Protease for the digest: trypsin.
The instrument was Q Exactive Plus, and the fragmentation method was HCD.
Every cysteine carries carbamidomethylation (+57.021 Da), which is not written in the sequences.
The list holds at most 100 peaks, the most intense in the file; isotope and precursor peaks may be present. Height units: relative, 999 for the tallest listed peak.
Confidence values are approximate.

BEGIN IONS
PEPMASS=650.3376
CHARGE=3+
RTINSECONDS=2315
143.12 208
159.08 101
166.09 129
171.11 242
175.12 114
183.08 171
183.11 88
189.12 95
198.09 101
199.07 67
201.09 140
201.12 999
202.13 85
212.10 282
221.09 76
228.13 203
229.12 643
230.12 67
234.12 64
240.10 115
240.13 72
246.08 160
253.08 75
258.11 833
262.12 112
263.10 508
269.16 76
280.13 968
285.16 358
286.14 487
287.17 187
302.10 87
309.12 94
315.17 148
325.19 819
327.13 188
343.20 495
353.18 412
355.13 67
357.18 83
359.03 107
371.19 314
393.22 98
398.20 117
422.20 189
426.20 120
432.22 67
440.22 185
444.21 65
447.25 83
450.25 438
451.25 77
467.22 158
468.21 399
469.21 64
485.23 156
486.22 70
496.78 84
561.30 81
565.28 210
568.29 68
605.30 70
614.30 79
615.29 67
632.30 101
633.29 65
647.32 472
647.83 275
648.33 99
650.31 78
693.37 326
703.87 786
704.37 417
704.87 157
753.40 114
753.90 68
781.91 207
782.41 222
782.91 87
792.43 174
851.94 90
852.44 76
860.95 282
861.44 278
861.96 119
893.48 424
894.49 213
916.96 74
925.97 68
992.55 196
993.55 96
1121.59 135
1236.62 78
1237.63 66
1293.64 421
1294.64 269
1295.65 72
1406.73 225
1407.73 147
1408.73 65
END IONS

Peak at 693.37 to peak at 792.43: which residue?
The step is 99.06; valine (V) has residue mass 99.07 and matches it.

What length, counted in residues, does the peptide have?
Residues: 19.

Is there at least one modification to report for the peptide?
Modifications to report: none.

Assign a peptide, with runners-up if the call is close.
VEGTGVLGDEVTVKDGFAR, probability 0.99

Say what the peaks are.
* 175.12 = y1 +R
* 450.25 = y4 +GFA
* 565.28 = y5 +D
* 693.37 = y6 +K
* 792.43 = y7 +V
* 893.48 = y8 +T
* 447.25 = y8 2+
* 992.55 = y9 +V
* 496.78 = y9 2+
* 1121.59 = y10 +E
* 561.30 = y10 2+
* 1236.62 = y11 +D
* 1293.64 = y12 +G
* 647.32 = y12 2+
* 1406.73 = y13 +L
* 703.87 = y13 2+
* 753.40 = y14 2+ +V
* 781.91 = y15 2+ +G
* 860.95 = y17 2+ +GT
* 229.12 = b2 +VE
* 286.14 = b3 +G
* 444.21 = b5 +TG
* 851.94 = y17-H2O 2+
* 916.96 = y18-NH3 2+
* 426.20 = b5-H2O
* 201.12 = a2
* 143.12 = int(LG-CO)
* 159.08 = int(GT)
* 171.11 = int(LG)
* 302.10 = int(GDE)
* 315.17 = int(GTGV)
* 343.20 = int(VKD)
* 202.13 = a2 13C
* 230.12 = b2 13C
* 451.25 = y4 13C
* 647.83 = y12 2+ 13C
* 648.33 = y12 2+ 13C2
* 704.37 = y13 2+ 13C
* 704.87 = y13 2+ 13C2
* 753.90 = y14 2+ 13C
* 782.41 = y15 2+ 13C
* 782.91 = y15 2+ 13C2
* 852.44 = y17-H2O 2+ 13C
* 861.44 = y17 2+ 13C
* 894.49 = y8 13C
* 993.55 = y9 13C
* 1237.63 = y11 13C
* 1294.64 = y12 13C
* 1295.65 = y12 13C2
* 1407.73 = y13 13C
* 1408.73 = y13 13C2